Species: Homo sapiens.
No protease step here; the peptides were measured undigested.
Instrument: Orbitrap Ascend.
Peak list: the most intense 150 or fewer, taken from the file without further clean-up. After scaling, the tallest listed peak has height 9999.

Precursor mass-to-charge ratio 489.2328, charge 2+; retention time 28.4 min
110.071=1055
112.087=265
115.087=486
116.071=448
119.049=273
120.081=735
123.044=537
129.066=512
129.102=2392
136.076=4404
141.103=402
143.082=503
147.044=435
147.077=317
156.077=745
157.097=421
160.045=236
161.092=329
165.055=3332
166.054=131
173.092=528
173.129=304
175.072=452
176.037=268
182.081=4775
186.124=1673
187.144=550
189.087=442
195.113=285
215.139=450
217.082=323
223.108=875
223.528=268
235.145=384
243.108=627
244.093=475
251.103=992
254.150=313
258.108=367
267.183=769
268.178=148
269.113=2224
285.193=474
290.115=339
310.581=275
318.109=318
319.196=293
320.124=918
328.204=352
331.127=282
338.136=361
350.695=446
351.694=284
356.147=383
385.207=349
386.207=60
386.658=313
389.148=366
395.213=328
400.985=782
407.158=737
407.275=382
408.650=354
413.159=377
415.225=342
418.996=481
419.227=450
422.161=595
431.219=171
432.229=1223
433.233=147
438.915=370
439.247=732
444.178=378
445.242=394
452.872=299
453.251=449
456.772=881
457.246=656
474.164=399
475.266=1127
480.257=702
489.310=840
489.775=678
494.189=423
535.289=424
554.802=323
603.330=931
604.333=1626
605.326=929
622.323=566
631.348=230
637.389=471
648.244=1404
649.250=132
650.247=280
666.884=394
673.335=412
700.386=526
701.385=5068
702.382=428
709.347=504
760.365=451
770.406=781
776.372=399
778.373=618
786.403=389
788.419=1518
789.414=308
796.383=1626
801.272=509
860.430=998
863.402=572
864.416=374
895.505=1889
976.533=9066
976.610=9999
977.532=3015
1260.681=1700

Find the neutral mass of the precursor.
The neutral mass is 976.451 Da, from (m/z − 1.00728) × 2.

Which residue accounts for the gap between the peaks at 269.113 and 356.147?
The distance between the peaks is 87.034, which fits the residue mass of serine (S), 87.032.

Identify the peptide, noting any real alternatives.
GKVYSSSSY - near certain, 99%

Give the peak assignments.
182.081 is y1, 269.113 is y2, 356.147 is y3, 186.124 is b2, 285.193 is b3, 535.289 is b5, 622.323 is b6, 709.347 is b7, 796.383 is b8, 251.103 is y2-H2O, 338.136 is y3-H2O, 267.183 is b3-H2O, 778.373 is b8-H2O, 136.076 is immonium Y